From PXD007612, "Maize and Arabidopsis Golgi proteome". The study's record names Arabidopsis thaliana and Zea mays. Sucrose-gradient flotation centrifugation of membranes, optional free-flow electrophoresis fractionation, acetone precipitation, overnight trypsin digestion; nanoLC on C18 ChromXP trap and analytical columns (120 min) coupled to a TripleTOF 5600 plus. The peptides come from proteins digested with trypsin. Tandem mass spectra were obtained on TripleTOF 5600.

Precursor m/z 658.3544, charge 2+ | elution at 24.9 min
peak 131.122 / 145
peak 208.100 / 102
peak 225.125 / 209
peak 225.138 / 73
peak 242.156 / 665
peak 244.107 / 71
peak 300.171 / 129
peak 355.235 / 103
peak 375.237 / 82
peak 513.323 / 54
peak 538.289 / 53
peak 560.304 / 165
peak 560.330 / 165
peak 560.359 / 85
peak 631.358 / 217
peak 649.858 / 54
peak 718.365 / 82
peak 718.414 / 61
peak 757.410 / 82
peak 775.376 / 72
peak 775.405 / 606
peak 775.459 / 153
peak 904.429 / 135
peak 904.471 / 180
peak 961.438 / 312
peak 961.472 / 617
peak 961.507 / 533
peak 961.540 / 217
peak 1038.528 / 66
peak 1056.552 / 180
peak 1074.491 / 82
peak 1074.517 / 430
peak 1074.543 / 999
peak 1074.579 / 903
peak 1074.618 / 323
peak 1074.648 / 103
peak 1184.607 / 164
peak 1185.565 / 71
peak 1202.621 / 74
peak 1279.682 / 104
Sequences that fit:
1. IQLGEGSAGQVTR [99%]
Molecular formula: C54H94N18O20
Share of listed intensity explained: 50%
Backbone bonds with an ion: 9 of 12
Precursor neutral mass: 1314.694 Da
Fragment ions:
b2-NH3	225.125
b2	242.156
b3	355.235
y3	375.237
y5	560.304
y6	631.358
precursor-NH3++	649.858
y7	718.365
y8-H2O	757.410
y8	775.405
y9	904.429
y10	961.472
y11-H2O	1056.552
y11	1074.543
y12-H2O	1184.607
y12-NH3	1185.565
y12	1202.621